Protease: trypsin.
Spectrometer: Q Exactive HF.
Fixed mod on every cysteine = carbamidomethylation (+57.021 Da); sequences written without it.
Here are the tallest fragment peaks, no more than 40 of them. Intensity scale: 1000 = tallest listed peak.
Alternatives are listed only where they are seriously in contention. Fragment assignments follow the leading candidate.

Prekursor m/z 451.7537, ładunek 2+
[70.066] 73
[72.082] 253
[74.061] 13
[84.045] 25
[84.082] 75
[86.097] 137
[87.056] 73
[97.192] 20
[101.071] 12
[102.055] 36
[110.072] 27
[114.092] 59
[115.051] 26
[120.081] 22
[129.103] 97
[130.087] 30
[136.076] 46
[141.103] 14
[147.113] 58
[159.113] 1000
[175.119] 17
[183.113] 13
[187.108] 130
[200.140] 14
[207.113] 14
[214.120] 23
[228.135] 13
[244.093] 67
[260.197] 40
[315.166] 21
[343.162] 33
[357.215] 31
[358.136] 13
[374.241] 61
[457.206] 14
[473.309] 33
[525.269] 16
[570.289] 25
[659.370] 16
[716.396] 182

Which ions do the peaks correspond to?
y1 +K (147.113), y2 +L (260.197), y3 +N (374.241), y4 +V (473.309), y6 +GE (659.370), y7 +G (716.396), b2 +SV (187.108), y1-H2O (129.103), y1-NH3 (130.087), y3-NH3 (357.215), a2 (159.113), int(GG) (115.051), int(NL-CO) (200.140), int(VN) (214.120), int(NL) (228.135), int(GGE) (244.093), int(EVN) (343.162), imm V (72.082), imm E-H2O (84.045), imm K-NH3 (84.082), imm L/I (86.097), imm N (87.056), imm E (102.055)

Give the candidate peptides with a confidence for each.
SVGGEVNLK - secure, 99%

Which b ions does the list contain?
b2.

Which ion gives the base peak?
m/z 159.113 is identified as a2, representing the first 2 residues (SV), charge 1+, minus CO.

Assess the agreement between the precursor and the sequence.
Against the calculated m/z of 451.7507, the error is +6.6 ppm.

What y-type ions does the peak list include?
y1, y2, y3, y4, y6 and y7.